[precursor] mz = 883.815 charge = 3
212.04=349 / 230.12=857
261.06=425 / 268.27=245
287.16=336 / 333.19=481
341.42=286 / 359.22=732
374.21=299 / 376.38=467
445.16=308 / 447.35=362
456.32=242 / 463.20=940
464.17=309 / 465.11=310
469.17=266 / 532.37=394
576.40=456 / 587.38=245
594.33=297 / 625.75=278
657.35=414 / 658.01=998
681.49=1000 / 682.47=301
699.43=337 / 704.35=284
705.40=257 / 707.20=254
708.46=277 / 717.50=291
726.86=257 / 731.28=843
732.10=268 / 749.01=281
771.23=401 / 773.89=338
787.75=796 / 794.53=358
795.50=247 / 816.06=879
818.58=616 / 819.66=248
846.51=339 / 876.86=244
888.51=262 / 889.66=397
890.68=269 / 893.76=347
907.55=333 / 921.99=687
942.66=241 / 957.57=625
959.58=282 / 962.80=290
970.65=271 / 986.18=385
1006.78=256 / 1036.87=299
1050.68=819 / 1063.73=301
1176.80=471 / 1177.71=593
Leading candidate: [TMT6plex]-EPPQLVLGLHFLGPNAGEVTQGF 0.99
Formula: C120[13C]4H190N29[15N]O34; Calculated monoisotopic mass: 2648.4165 Da; Bonds covered: 11 of 22; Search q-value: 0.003; From protein: Thioredoxin reductase 2, mitochondrial (TXNRD2, Q9NNW7); Organism: Homo sapiens; Precursor neutral mass: 2648.423 Da; Specificity: one end was not made by the enzyme
Matched peaks: 359.22 [b1], 456.32 [b2], 681.49 [b4], 341.42 [b4++], 794.53 [b5], 1006.78 [b7], 1063.73 [b8], 1176.80 [b9], 731.28 [b11++], 787.75 [b12++], 816.06 [b13++], 921.99 [b15++], 333.19 [y3-H2O], 682.47 [b4 M+1]

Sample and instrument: Material from Homo sapiens was analysed. Cleavage enzyme: trypsin. The fragmentation method was HCD, and the measurements were made on Orbitrap Fusion. Fragments were measured at unit resolution, so match them within 0.5 m/z.